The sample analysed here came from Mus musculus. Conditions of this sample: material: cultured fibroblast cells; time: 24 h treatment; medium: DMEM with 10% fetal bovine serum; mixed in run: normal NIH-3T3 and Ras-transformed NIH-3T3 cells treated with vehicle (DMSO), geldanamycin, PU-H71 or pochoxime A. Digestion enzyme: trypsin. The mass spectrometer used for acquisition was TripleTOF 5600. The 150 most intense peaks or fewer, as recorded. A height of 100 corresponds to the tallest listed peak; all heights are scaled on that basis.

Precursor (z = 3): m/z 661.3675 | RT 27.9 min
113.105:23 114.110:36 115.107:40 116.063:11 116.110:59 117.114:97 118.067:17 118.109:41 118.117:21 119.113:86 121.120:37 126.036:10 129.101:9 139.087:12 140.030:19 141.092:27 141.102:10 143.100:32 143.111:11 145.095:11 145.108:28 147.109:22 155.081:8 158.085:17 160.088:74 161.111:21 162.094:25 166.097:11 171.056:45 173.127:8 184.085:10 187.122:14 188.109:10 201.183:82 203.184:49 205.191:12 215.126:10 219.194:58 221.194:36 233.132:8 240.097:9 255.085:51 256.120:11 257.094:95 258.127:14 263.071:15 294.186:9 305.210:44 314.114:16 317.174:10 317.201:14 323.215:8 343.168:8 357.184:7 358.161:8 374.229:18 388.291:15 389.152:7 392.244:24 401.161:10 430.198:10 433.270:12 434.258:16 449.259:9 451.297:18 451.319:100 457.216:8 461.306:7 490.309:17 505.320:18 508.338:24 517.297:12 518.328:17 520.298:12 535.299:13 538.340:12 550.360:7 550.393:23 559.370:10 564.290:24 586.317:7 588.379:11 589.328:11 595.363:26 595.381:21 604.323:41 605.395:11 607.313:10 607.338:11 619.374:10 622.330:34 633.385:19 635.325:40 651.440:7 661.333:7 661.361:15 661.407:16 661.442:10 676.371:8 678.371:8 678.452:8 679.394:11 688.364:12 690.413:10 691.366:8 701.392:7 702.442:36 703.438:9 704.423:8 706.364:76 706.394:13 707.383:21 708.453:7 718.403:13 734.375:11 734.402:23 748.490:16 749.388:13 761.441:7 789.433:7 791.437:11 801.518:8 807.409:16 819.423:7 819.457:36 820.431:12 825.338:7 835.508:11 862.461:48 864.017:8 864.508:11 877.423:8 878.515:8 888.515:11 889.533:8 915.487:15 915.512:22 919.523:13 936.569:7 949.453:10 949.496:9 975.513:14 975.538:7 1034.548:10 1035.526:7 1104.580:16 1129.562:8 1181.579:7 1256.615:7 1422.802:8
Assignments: 451.319 (y(1) +K[iTRAQ8plex]), 550.393 (y(2) +V), 678.452 (y(3) +Q), 878.515 (y(5) +AE), 392.244 (b(1) +[iTRAQ8plex]-S), 505.320 (b(2) +L), 633.385 (b(3) +Q), 862.461 (b(5) +ND), 975.538 (b(6) +L), 1104.580 (b(7) +E), 605.395 (a(3)), 305.210 (whole tag), 113.105 (tag reporter), 114.110 (tag reporter), 115.107 (tag reporter), 116.110 (tag reporter), 117.114 (tag reporter), 118.109 (tag reporter), 118.117 (tag reporter), 119.113 (tag reporter), 121.120 (tag reporter)
Peptide: [iTRAQ8plex]-SLQNDLEAEQVK[iTRAQ8plex] (0.90)
Mods: an iTRAQ 8-plex tag on the N-terminus and an iTRAQ 8-plex tag on K12; Molecular formula: C71[13C]14H144N22[15N]2O29; Bond coverage: 9 of 11; From protein: Utrophin (Utrn, E9Q6R7); Location: 465-476; Observed mass: 1981.081 Da; Residues whose order the peaks leave open: N4-D5, A8-E9